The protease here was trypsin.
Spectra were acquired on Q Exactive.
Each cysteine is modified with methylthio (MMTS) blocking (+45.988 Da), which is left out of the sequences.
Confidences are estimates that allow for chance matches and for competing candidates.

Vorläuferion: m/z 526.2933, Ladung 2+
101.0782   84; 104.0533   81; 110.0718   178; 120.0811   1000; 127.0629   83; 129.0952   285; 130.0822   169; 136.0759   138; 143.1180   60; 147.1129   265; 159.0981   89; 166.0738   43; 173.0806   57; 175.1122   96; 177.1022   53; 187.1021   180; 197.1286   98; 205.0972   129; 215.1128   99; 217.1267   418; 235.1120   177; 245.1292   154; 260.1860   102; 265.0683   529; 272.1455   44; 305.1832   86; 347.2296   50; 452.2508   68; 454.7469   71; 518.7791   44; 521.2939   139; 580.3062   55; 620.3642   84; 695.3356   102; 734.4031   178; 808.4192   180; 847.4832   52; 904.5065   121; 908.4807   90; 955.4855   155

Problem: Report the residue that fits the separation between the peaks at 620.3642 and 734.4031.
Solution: Gap: 114.0389 | Match: asparagine (N) | Residue mass: 114.0429

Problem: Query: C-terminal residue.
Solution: Lysine [K].

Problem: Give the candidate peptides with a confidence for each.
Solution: FGLNVSSLSK
How sure: almost certain, 99%

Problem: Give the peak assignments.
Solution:
Imm-F: 120.0811
y1: 147.1129
a2: 177.1022
b2: 205.0972
y3: 347.2296
y5: 521.2939
y6: 620.3642
y7: 734.4031
y8: 847.4832
y9: 904.5065